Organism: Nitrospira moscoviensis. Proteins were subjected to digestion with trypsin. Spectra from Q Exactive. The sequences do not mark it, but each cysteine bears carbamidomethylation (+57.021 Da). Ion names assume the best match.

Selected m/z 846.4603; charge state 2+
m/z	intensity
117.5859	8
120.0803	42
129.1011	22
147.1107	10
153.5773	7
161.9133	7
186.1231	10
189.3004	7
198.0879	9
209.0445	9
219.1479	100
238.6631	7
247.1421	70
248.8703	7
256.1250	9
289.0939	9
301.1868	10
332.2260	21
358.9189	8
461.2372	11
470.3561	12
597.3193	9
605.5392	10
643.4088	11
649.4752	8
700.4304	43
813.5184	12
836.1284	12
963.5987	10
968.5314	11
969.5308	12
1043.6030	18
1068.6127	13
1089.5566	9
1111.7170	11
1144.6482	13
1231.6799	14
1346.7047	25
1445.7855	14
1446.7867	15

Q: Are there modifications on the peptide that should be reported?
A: Modifications to report: none.

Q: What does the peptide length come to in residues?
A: A total of 16 residues.

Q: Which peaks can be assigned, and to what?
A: [(120.0803, "imm. F"), (129.1011, "y_1-H2O"), (147.1107, "y_1"), (186.1231, "internal GK"), (219.1479, "a_2"), (247.1421, "b_2"), (256.1250, "internal GPT"), (332.2260, "y_3"), (461.2372, "b_4"), (643.4088, "y_6"), (700.4304, "y_7"), (813.5184, "y_8"), (1043.6030, "y_10"), (1144.6482, "y_11"), (1231.6799, "y_12"), (1346.7047, "y_13"), (1445.7855, "y_14"), (1446.7867, "y_14 M+1")]

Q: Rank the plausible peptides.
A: FVVDSTTEIGPTIGKK (prob. 0.99)

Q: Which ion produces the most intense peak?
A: m/z 219.1479 represents a_2, namely the first 2 residues (FV), charge 1+, minus CO.

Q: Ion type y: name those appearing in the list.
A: y1, y3, y6, y7, y8, y10, y11, y12, y13 and y14.

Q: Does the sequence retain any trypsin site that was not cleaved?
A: 1, namely after K15.

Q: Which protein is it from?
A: Protein-export membrane protein SecF (secF, A0A0K2GGR1), residues 121 to 136.